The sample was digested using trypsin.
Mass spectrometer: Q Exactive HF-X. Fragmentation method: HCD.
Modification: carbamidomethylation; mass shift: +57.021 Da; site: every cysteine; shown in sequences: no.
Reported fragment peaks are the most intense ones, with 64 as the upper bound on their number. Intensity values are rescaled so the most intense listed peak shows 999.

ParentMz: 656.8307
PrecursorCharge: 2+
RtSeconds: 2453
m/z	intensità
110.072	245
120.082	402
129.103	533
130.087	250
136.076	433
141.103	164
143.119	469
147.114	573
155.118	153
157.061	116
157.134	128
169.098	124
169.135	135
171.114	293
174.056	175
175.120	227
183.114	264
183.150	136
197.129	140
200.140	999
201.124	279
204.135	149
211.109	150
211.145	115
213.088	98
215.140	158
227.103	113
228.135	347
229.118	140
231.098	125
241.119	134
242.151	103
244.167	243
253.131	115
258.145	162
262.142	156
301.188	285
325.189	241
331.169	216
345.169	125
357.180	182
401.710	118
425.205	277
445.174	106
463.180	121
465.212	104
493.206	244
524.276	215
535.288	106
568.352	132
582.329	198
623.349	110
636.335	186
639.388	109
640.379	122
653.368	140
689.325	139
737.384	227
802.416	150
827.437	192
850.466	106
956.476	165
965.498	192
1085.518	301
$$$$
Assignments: {"y1 +K": 147.114, "y2 +D": 262.142, "y3 +Y": 425.205, "y4 +V": 524.276, "y5 +V": 623.349, "y7 +GF": 827.437, "y8 +E": 956.476, "y9 +E": 1085.518, "b2 +NL": 228.135, "b3 +E": 357.180, "y1-H2O": 129.103, "y1-NH3": 130.087, "b2-NH3": 211.109, "a2": 200.140, "imm. F": 120.082, "imm. Y": 136.076}
Matches:
* NLEEGFVVYDK (confidence 99%)
Mods: none; Molecular formula: C60H89N13O20; Explained intensity: 40%; Backbone bonds with an ion: 8 of 10; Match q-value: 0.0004